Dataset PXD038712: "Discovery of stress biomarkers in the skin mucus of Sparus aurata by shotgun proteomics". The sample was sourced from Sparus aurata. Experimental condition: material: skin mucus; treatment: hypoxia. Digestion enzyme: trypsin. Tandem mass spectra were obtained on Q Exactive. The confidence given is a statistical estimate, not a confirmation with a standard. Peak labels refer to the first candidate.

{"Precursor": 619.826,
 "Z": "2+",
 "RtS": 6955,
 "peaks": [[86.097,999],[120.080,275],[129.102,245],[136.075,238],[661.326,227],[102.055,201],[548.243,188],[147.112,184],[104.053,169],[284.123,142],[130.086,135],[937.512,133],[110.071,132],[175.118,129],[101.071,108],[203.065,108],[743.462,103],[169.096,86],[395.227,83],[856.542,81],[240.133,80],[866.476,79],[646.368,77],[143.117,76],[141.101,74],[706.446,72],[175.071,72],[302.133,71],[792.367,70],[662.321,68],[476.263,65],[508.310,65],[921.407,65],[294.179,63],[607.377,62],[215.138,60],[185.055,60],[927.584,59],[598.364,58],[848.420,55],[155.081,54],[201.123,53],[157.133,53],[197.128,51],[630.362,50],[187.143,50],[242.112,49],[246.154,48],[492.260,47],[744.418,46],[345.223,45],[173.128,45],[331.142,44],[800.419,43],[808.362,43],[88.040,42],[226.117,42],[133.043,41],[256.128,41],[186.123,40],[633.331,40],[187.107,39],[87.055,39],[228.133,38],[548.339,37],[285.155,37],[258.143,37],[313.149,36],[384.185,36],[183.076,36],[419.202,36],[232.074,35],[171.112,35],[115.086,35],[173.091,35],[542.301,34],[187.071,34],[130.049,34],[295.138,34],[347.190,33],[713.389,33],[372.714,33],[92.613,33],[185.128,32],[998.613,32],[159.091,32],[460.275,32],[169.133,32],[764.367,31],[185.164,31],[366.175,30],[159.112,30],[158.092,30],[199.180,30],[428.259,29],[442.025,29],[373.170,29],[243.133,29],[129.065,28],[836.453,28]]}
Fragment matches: 147.112 (y1 +K), 294.179 (y2 +F), 395.227 (y3 +T), 508.310 (y4 +L), 607.377 (y5 +V), 706.446 (y6 +V), 866.476 (y7 +C[Carbamidomethyl]), 937.512 (y8 +A), 203.065 (b2 +DS), 302.133 (b3 +V), 373.170 (b4 +A), 129.102 (y1-18), 130.086 (y1-17), 185.055 (b2-18), 284.123 (b3-18), 88.040 (a1), 175.071 (a2), 240.133 (int. SVA-18), 258.143 (int. SVA), 331.142 (int. VAC[Carbamidomethyl]), 86.097 (immonium L/I), 120.080 (immonium F), 133.043 (immonium C(cam))
Leading candidate: DSVAC[Carbamidomethyl]VVLTFK, 99%
PTMs: carbamidomethylation on C5
Monoisotopic mass: 1237.6377 Da
Share of listed intensity explained: 41%
Backbone bonds with an ion: 9 of 10
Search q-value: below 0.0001
Protein's organism: Sparus aurata